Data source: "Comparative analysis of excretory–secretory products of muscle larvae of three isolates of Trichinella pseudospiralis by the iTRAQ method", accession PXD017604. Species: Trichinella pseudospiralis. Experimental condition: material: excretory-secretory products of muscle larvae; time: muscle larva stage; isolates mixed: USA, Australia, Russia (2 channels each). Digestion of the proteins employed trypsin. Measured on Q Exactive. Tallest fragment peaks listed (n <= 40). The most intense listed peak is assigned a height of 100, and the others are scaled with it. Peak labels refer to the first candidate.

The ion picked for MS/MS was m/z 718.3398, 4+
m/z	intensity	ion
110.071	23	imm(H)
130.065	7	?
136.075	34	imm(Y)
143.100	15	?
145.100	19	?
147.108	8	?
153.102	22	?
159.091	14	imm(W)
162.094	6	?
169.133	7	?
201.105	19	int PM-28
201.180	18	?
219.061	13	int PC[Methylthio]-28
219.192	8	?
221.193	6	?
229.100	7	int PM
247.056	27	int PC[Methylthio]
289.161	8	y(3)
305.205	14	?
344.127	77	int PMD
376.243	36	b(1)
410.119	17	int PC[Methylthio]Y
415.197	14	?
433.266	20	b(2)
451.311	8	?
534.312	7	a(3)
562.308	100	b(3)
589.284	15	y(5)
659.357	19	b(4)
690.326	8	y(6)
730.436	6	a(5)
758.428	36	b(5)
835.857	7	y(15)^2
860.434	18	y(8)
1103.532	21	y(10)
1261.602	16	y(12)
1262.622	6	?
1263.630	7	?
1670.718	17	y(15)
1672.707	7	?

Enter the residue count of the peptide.
24 residues in total.

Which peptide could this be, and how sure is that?
[iTRAQ8plex]-AGEPVPMDVPC[Methylthio]YASGWGLTYHGGR
P(correct): 99%